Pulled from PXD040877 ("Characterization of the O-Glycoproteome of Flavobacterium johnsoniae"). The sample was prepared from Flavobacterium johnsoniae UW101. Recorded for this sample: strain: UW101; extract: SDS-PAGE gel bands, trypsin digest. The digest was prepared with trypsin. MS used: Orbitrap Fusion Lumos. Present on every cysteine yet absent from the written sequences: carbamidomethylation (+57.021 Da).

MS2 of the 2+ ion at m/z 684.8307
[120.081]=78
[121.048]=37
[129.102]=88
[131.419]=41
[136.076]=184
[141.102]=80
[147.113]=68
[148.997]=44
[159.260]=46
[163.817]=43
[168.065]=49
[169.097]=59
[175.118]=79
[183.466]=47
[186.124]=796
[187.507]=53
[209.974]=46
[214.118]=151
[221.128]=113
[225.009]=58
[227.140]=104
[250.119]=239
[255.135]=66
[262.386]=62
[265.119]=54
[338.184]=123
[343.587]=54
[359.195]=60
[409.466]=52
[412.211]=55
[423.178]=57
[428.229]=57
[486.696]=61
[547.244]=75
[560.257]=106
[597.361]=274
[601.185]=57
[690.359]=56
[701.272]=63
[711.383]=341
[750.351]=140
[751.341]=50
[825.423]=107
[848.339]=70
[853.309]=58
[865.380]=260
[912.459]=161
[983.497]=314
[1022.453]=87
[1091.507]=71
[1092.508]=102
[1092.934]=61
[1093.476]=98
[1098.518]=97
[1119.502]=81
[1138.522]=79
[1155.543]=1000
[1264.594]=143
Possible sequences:
* NVGDASNP(+15.99)LYFR - 60%
* other - 40%
Neutral mass: 1367.647 Da
Ion assignments:
ion	m/z
Imm-F	120.081
Imm-Y	136.076
y(1)	175.118
a(2)	186.124
b(2)	214.118
int. P(+15.99)L	227.140
y(5)	711.383
y(6)	825.423
y(7)	912.459
y(8)	983.497
y(9)	1098.518
y(10)-NH3	1138.522
y(10)	1155.543